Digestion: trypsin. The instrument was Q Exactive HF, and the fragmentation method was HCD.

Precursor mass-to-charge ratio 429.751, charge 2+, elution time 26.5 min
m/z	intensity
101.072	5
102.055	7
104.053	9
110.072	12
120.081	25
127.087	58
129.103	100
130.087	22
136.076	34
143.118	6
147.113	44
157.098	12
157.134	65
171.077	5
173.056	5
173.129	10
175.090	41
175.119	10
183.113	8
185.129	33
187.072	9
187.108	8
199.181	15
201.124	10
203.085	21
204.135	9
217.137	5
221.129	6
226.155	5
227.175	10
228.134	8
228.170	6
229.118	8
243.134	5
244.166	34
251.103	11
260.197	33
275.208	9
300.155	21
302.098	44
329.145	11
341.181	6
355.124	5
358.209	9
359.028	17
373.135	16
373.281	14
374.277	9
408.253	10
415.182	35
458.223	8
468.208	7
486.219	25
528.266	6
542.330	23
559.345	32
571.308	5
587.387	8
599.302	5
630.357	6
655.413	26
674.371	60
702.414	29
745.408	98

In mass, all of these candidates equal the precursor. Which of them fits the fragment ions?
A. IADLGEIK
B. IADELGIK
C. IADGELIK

Pick C, IADGELIK. b and y ions matched in the spectrum: 8 for A, 8 for B and 10 for C.

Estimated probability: 0.99
Fragment assignments: 147.113 -> y1 +K; 260.197 -> y2 +I; 373.281 -> y3 +L; 559.345 -> y5 +GE; 674.371 -> y6 +D; 745.408 -> y7 +A; 185.129 -> b2 +IA; 300.155 -> b3 +D; 486.219 -> b5 +GE; 599.302 -> b6 +L; 129.103 -> y1-H2O; 130.087 -> y1-NH3; 468.208 -> b5-H2O; 157.134 -> a2; 458.223 -> a5; 571.308 -> a6; 302.098 -> internal DGE; 373.135 -> internal ADGE; 415.182 -> internal DGEL; 102.055 -> immonium E